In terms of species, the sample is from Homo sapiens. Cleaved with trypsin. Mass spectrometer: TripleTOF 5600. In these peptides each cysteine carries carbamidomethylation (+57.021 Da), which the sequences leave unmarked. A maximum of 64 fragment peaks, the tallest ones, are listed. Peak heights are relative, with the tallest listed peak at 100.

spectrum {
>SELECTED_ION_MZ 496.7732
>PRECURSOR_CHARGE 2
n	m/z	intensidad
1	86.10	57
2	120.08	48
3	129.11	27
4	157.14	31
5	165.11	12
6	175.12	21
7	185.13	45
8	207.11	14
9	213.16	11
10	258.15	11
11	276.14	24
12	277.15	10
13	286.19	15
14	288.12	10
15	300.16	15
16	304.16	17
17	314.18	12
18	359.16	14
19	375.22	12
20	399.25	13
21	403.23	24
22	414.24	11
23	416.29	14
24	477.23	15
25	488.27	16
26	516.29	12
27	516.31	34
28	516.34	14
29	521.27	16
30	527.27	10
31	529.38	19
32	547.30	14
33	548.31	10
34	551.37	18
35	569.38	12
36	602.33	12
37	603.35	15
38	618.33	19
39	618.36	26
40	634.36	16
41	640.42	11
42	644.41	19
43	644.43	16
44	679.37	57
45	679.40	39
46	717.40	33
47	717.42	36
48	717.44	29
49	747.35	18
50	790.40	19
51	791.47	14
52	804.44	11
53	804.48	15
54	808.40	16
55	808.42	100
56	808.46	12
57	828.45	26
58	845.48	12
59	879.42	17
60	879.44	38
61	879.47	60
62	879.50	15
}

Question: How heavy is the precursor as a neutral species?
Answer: Applying (m/z − 1.00728) × 2 yields 991.532 Da.

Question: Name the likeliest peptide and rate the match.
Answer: LAEYLVER
Estimated confidence: secure, 98%

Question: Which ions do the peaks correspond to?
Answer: 157.14 [a_2] | 175.12 [y_1] | 304.16 [y_2] | 403.23 [y_3] | 477.23 [b_4] | 516.31 [y_4] | 679.37 [y_5] | 790.40 [y_6-H2O] | 808.42 [y_6] | 879.47 [y_7]

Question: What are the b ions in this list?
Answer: b4.

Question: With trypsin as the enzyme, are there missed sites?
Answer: No, none.

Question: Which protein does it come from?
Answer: Neuron navigator 1 (NAV1, Q8NEY1), residues 1571 to 1578.

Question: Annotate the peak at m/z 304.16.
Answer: Assignment for m/z 304.16: y_2, i.e. the last 2 residues (ER), charge 1+.